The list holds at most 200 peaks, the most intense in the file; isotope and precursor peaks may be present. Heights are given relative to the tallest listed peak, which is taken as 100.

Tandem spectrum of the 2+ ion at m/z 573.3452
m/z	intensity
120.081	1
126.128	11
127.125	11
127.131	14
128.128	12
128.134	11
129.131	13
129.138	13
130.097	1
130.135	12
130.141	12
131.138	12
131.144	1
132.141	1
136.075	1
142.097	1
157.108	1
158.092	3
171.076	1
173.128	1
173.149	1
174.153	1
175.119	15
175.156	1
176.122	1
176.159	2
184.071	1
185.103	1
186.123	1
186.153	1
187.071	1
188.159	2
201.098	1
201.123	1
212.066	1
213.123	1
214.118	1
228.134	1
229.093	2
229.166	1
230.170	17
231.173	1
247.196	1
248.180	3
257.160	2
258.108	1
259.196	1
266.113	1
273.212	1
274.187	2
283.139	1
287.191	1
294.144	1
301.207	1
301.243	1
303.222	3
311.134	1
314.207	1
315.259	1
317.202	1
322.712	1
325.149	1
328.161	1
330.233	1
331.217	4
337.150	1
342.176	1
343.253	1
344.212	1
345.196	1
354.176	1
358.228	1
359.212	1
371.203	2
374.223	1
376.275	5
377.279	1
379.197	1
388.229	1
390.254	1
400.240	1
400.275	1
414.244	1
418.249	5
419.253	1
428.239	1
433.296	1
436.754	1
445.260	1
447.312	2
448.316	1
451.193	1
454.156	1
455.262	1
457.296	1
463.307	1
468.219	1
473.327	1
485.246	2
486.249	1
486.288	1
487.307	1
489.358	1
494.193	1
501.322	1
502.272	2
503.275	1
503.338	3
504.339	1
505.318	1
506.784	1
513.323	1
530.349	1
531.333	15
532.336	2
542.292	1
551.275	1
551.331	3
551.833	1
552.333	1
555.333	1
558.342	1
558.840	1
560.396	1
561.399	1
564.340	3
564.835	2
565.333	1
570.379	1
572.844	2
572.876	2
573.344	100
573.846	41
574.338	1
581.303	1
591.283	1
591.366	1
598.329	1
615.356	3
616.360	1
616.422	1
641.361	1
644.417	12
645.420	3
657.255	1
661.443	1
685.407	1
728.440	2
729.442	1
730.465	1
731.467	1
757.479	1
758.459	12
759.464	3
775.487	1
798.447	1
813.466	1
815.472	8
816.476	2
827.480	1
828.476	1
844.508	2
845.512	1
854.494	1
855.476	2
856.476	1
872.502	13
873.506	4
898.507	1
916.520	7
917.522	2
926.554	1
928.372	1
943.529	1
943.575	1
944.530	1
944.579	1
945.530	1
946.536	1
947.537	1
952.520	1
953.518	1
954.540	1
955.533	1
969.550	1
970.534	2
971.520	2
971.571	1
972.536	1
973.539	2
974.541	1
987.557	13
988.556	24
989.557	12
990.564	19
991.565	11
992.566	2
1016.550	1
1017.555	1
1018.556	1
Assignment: [TMT6plex]-TSLLNNVR
Confidence: 99%
Close rivals: none
Elemental formula: C46[13C]4H89N14[15N]O15
Calculated mass: 1144.6767 Da
Mass error: -0.8 ppm
Intensity explained: 71%
Backbone bonds with an ion: 7 of 7
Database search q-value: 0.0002
Protein: Ceramide kinase, isoform A (Cerk, Q9VNA6)
Precursor neutral mass: 1144.676 Da
Residues the ladder does not order: none
Annotation:
reporter ion 126.128
reporter ion 127.125
reporter ion 127.131
reporter ion 128.128
reporter ion 128.134
reporter ion 129.131
reporter ion 129.138
reporter ion 130.135
reporter ion 130.141
reporter ion 131.138
reporter ion 131.144
reporter ion isotope 132.141
y1-H2O 157.108
y1-NH3 158.092
SL-CO internal 173.128
y1 175.119
y1 isotope 176.122
NV-CO internal 186.123
NN-CO internal 201.098
SL internal 201.123
NV internal 214.118
LN internal 228.134
NN internal 229.093
whole tag 230.170
whole tag isotope 231.173
y2-NH3 257.160
y2 274.187
a1 303.222
SLL internal 314.207
NNV internal 328.161
b1 331.217
LNN internal 342.176
y3-NH3 371.203
y3 388.229
a2 390.254
b2-H2O 400.240
b2 418.249
b2 isotope 419.253
LLNN internal 455.262
y4-NH3 485.246
y4-NH3 isotope 486.249
y4 502.272
y4 isotope 503.275
a3 503.338
a3 isotope 504.339
b3-H2O 513.323
b3 531.333
b3 isotope 532.336
precursor-H2O 2+ 564.340
precursor-NH3 2+ 564.835
precursor-NH3 2+ isotope 565.333
precursor 2+ 573.344
precursor 2+ isotope 573.846
y5-NH3 598.329
y5 615.356
y5 isotope 616.360
a4 616.422
b4 644.417
b4 isotope 645.420
y6 728.440
y6 isotope 729.442
a5 730.465
a5 isotope 731.467
b5 758.459
b5 isotope 759.464
y7-NH3 798.447
y7 815.472
y7 isotope 816.476
a6 844.508
a6 isotope 845.512
b6-H2O 854.494
b6-NH3 855.476
b6-NH3 isotope 856.476
b6 872.502
b6 isotope 873.506
a7 943.575
a7 isotope 944.579
b7-NH3 954.540
b7 971.571

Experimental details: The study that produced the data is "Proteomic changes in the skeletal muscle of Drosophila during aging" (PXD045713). In terms of species, the sample is from Drosophila melanogaster. The digesting enzyme was trypsin. Instrument: Orbitrap Fusion, HCD.